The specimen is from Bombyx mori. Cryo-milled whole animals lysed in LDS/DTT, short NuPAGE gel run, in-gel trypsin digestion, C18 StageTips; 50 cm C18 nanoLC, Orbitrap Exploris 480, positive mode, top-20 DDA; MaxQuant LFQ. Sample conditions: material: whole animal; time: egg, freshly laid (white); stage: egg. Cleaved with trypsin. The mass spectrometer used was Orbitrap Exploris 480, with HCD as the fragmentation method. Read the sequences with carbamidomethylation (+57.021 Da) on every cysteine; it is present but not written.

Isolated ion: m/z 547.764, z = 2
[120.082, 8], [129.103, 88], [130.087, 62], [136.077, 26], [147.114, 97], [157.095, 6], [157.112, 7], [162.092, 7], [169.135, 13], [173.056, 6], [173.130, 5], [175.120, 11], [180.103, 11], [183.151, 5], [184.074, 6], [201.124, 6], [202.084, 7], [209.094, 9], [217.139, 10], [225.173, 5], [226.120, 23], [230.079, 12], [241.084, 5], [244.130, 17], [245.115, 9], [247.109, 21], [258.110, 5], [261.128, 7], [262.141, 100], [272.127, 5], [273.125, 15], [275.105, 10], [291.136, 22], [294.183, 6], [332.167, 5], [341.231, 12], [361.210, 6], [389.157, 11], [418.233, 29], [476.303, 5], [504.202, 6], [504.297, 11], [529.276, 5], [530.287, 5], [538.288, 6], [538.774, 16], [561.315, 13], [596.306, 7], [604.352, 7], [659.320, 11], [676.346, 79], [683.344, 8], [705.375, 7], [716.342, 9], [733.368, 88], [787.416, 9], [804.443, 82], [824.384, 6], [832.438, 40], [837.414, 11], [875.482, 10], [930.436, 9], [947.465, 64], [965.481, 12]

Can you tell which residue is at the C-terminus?
That is lysine (K).

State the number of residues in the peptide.
11 residues.

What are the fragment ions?
147.114: y1; 294.183: y2; 596.306: y6; 683.344: y7; 837.414: y9; 258.110: b2; 129.103: y1-H2O; 130.087: y1-NH3; 241.084: b2-NH3; 120.082: imm. F

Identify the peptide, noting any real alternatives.
* QEGPSSGSAFK: almost certain

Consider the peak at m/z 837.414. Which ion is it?
m/z 837.414 represents y9, namely the last 9 residues (GPSSGSAFK), charge 1+.

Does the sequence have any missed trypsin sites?
Zero.